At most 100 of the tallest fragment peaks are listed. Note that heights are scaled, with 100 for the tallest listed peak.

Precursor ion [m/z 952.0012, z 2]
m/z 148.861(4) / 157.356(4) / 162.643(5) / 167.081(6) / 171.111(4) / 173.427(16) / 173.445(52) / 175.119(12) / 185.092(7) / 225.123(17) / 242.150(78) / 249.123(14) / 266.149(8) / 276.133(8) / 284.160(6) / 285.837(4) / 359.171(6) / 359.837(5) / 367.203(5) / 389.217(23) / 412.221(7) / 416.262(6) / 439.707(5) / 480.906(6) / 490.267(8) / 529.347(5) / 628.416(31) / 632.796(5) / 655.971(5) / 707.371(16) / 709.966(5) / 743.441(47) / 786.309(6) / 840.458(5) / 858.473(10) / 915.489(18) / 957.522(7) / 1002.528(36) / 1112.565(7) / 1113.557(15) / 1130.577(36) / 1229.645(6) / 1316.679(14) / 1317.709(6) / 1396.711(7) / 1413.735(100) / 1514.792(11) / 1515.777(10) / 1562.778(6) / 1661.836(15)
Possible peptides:
1. IQFTPSVQSGN(deam)DVLQIR (99%)
Formula: C83H135N23O28; Calculated mass: 1901.9847 Da; Error: +1.7 ppm; Matched intensity: 78%; Cleavages seen: 14 of 16; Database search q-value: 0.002; From protein: ABC-type transport system, ATP-binding protein (CD630_01700, Q18CQ9); Taxon: Clostridioides difficile; Observed mass: 1901.988 Da; Order taken from the database: I1-Q2, Q15-I16
Assigned peaks: 175.12 is y1; 416.26 is y3; 529.35 is y4; 628.42 is y5; 743.44 is y6; 858.47 is y7; 915.49 is y8; 1002.53 is y9; 1130.58 is y10; 1229.65 is y11; 1316.68 is y12; 1413.74 is y13; 707.37 is y13^2; 1514.79 is y14; 1661.84 is y15; 242.15 is b2; 389.22 is b3; 490.27 is b4; 840.46 is y7-H2O; 1112.57 is y10-H2O; 1113.56 is y10-NH3; 1396.71 is y13-NH3; 225.12 is b2-NH3; 167.08 is internal-PS-H2O; 185.09 is internal-PS; 249.12 is internal-FT; 266.15 is internal-PSV-H2O; 276.13 is internal-QF; 284.16 is internal-PSV; 412.22 is internal-PSVQ

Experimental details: Organism: Clostridioides difficile 630. Experimental condition: strain: 630; material: cell lysate; extract: RNA-bait pull-down eluate (streptavidin beads). The proteins had been digested by trypsin. Instrument = Orbitrap Fusion; fragmentation = HCD.